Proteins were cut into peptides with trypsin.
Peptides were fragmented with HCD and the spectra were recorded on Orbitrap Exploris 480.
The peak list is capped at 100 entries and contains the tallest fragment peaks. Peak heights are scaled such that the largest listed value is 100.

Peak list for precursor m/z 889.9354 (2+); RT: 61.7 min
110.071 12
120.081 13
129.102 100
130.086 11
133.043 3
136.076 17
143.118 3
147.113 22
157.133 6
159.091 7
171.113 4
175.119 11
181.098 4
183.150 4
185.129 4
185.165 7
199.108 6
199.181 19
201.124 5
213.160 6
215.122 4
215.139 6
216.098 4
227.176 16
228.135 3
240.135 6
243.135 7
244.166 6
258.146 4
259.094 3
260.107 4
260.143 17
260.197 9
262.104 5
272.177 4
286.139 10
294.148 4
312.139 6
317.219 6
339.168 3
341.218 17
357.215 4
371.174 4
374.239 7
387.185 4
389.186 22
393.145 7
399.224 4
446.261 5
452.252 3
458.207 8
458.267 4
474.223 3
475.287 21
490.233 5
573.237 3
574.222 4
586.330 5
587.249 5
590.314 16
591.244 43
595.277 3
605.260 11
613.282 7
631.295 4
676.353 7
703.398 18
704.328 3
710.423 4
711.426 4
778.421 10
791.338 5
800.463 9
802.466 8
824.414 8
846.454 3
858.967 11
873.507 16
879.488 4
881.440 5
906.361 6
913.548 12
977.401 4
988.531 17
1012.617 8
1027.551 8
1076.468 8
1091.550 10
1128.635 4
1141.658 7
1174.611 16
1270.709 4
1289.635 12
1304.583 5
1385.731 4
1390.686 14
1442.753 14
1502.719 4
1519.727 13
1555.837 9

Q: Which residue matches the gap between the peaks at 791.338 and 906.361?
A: The residue matching the gap of 115.023 is aspartate (D), residue mass 115.027.

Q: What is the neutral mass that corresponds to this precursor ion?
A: 1777.856 Da; that is (m/z − 1.00728) times 2.

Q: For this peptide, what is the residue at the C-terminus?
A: Lysine, K.

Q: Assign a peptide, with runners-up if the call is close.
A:
1. MKETDWDAVLDTNLK (confidence 99%)

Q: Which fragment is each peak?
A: y1-H2O = 129.102, y1 = 147.113, b3 = 389.186, y4 = 475.287, y6 = 703.398, y9 = 988.531, b2 = 260.143, y8 = 873.507, y10 = 1174.611, y5 = 590.314, y12 = 1390.686, y13 = 1519.727, y11 = 1289.635, y1-NH3 = 130.086, b5 = 605.260, DAV internal = 286.139, y2 = 260.197, y14++ = 824.414, y7 = 802.466, b9 = 1076.468, Imm-W = 159.091, y3 = 374.239, b7 = 906.361, b4 = 490.233, b6 = 791.338, b5-H2O = 587.249, b11 = 1304.583, b8 = 977.401, DAVL internal = 399.224, b3-H2O = 371.174, y3-NH3 = 357.215, b10++ = 595.277

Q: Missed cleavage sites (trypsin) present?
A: Yes; the enzyme missed 1, after K2.

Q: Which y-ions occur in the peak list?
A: y1, y2, y3, y4, y5, y6, y7, y8, y9, y10, y11, y12, y13 and y14.